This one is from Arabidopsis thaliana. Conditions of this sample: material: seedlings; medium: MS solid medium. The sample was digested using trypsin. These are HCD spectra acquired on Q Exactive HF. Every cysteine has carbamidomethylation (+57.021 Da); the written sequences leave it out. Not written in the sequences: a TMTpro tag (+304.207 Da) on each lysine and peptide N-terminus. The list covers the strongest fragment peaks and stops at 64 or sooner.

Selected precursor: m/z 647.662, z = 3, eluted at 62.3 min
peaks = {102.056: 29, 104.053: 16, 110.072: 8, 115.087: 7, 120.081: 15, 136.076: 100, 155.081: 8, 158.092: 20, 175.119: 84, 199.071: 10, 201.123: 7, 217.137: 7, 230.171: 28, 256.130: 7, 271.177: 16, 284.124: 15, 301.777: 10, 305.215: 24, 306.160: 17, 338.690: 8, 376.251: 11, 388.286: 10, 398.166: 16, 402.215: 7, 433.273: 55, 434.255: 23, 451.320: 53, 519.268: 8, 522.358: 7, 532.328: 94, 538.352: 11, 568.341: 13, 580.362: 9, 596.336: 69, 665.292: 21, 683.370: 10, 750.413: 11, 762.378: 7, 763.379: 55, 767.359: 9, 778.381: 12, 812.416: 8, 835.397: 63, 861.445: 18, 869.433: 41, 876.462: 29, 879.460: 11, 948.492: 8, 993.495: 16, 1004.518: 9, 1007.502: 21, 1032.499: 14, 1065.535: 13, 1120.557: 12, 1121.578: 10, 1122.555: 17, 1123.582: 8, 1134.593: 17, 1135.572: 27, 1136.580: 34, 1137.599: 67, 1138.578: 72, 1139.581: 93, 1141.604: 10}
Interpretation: QYPGENIGITEEMR
Posterior probability: 99%
PTMs: only the fixed ones
Theoretical neutral mass: 1939.9634 Da
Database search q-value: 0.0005
Labelled peaks:
* 102.06 = imm E
* 104.05 = imm M
* 136.08 = imm Y
* 158.09 = y1-NH3
* 175.12 = y1
* 284.12 = int(PGE)
* 305.22 = cleaved tag
* 306.16 = y2
* 398.17 = int(PGEN)
* 433.27 = b1
* 568.34 = a2
* 596.34 = b2
* 665.29 = y5
* 750.41 = b4
* 778.38 = y6
* 835.40 = y7
* 861.45 = b5-H2O
* 879.46 = b5
* 993.50 = b6